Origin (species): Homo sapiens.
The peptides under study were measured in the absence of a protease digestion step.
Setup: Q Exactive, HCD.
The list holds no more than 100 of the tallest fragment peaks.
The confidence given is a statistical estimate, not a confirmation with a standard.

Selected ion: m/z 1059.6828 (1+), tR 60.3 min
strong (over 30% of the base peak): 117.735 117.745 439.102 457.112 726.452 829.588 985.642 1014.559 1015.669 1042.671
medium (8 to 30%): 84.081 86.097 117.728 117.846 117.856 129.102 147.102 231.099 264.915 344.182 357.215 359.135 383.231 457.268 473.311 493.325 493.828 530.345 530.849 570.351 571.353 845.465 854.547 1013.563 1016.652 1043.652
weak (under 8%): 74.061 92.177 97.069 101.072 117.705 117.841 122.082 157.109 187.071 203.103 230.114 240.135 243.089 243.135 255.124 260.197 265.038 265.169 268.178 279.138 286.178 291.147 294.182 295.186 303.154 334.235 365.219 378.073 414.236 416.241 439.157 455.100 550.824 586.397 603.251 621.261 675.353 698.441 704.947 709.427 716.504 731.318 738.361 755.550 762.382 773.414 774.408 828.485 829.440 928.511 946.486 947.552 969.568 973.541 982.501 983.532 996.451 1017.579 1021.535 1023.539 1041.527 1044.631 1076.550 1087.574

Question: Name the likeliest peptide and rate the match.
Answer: {"TEILIFIIV-(amid)": "strong, 95%"}

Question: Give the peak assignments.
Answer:
- y6, 716.504
- y7, 829.588
- b2, 231.099
- b3, 344.182
- b4, 457.268
- b5, 570.351
- a1, 74.061
- a2, 203.103
- precursor-NH3, 1042.671
- L/I immonium, 86.097

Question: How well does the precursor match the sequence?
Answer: With a calculated m/z of 1059.6812, the error comes to +1.5 ppm.

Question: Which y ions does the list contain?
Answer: y6 and y7.

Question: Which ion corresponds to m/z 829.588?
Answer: For m/z 829.588, the assignment is y7: the last 7 residues (ILIFIIV), charge 1+.